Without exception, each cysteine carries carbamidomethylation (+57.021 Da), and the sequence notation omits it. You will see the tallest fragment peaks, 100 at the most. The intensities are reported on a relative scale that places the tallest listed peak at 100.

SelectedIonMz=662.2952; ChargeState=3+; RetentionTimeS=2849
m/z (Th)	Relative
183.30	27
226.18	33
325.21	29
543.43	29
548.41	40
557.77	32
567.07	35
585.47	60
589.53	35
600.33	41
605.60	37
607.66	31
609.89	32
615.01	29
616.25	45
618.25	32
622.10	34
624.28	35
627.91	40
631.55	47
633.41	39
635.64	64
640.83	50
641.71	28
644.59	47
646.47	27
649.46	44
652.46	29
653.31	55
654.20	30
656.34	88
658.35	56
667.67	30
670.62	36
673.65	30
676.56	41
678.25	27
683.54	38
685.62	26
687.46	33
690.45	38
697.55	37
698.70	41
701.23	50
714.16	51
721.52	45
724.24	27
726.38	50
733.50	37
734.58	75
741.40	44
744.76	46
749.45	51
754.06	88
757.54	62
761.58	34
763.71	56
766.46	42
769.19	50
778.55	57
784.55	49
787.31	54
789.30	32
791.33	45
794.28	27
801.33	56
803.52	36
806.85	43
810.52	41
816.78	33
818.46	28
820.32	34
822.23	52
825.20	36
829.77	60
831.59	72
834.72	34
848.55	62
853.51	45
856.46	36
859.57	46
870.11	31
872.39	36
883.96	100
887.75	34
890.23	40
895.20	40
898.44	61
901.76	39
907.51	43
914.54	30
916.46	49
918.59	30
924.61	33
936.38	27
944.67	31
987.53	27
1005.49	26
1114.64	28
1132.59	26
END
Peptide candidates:
#1 RPSANCDPYAVTEAM(ox)MR (prob. 50%)
#2 RPSANCDPYAVTEAMM(ox)R (prob. 40%)
The doubt is over which residue is modified.
Precursor neutral mass: 1983.864 Da
Annotated peaks, assuming the first:
653.31  y5
853.51  y7
787.31  y13++
801.33  b7
898.44  b8
1132.59  b10
567.07  b10++
616.25  b11++
226.18  a2
654.20  y5 isotope

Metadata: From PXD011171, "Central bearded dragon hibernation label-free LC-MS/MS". Sample species: Pogona vitticeps. Tissue homogenized in RIPA buffer with protease inhibitors, trypsin digestion, nanoLC C18 60 min gradient, Orbitrap Fusion Lumos positive DDA, HCD with ion-trap MS2, label-free quantification, Mascot search. Enzyme used for proteolysis: trypsin. Note that the instrument was Orbitrap Fusion Lumos. Low-resolution MS/MS; allow 0.5 m/z on fragment masses.